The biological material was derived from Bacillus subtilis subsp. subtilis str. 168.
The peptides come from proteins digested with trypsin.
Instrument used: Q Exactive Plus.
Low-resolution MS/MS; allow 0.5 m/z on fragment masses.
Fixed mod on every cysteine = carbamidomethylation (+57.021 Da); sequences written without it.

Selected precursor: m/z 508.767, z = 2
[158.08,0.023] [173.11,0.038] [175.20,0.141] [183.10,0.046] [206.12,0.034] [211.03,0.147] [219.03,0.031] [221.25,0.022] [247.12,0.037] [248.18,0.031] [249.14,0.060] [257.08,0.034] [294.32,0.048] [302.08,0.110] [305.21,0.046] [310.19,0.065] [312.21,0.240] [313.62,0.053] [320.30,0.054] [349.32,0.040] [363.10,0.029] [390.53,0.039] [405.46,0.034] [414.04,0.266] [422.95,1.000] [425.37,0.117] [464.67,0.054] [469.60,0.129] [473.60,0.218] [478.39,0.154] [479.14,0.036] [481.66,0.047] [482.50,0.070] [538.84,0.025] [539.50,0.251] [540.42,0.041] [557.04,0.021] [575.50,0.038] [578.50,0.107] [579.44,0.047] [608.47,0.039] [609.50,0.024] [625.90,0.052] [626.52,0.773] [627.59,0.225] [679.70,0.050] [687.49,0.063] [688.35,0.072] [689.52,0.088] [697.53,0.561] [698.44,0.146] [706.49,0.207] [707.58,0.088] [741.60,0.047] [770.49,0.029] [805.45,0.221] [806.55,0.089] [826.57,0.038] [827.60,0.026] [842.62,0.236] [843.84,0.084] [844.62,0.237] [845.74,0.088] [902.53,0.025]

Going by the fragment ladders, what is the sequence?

Precursor m/z 508.767, charge 2+, neutral mass 1015.519 Da.

The y-ion series, read from the C-terminus, with a start of 19.018 (water plus a proton):
y1 175.20: +156.18 = R
y2 312.21: +137.01 = H
y3 425.37: +113.16 = L/I
y4 539.50: +114.13 = N
y5 626.52: +87.02 = S
y6 697.53: +71.01 = A
y7 844.62: +147.09 = F
From the last y ion to the intact peptide (MH+): 171.91 = tentatively A + T, or D + G, order unknown

b ladder, starting at 1.007 for a proton, read from the N-terminus:
b(n) 320.30: +319.29 = tentatively R + Y, order unknown
b(n) 478.39: +158.09 = tentatively A + S, or G + T, order unknown
b(n) 842.62: +364.23 = residues not identified by this step
Last b -> MH+ - H2O (whole peptide): 155.90 = R

Partial sequence: [171.91]FASNLHR. L is written for L/I.

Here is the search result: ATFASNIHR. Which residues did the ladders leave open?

171.91 Da is AT, whose residues add up to 172.085.
The whole peptide comes to 1015.520 Da, against 1015.519 measured.

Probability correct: 0.99
Assigned peaks:
- y1, 175.20
- y2, 312.21
- y3, 425.37
- y4, 539.50
- y5, 626.52
- y6, 697.53
- y6^2, 349.32
- y7, 844.62
- y7^2, 422.95
- y8^2, 473.60
- b3, 320.30
- b5, 478.39
- b8, 842.62
- y2-H2O, 294.32
- y5-H2O, 608.47
- y7-H2O, 826.57
- y7-H2O^2, 414.04
- b7-H2O, 687.49
- y4+i, 540.42
- y5+i, 627.59
- y6+i, 698.44
- y7+i, 845.74